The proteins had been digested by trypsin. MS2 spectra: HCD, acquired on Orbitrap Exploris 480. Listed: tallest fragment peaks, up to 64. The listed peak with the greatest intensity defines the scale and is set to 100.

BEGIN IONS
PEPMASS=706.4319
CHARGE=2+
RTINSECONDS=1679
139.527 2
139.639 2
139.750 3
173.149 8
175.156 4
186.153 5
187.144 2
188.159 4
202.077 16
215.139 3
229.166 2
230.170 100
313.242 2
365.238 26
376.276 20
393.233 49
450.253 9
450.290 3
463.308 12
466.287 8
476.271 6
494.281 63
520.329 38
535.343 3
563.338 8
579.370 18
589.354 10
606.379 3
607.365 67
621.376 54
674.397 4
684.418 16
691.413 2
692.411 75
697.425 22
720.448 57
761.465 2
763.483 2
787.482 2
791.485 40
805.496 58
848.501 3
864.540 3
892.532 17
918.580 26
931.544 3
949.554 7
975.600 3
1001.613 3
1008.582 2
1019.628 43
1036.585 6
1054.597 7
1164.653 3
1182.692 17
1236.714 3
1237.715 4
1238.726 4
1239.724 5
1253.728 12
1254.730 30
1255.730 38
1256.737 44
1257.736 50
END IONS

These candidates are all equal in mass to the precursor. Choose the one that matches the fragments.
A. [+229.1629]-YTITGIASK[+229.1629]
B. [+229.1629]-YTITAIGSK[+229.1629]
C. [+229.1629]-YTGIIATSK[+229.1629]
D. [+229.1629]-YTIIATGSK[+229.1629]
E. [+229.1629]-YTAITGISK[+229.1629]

The answer is D, [+229.1629]-YTIIATGSK[+229.1629].

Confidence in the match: 99%
Assignments:
* 187.14 = internal-TI-CO
* 215.14 = internal-TI
* 230.17 = tag ion
* 365.24 = a1
* 376.28 = y1
* 393.23 = b1
* 463.31 = y2
* 466.29 = a2
* 476.27 = b2-H2O
* 494.28 = b2
* 520.33 = y3
* 579.37 = a3
* 589.35 = b3-H2O
* 607.37 = b3
* 621.38 = y4
* 674.40 = y5-H2O
* 692.41 = y5
* 697.43 = p-H2O++
* 720.45 = b4
* 787.48 = y6-H2O
* 791.49 = b5
* 805.50 = y6
* 864.54 = a6
* 892.53 = b6
* 918.58 = y7
* 931.54 = b7-H2O
* 949.55 = b7
* 1001.61 = y8-H2O
* 1019.63 = y8
* 1036.59 = b8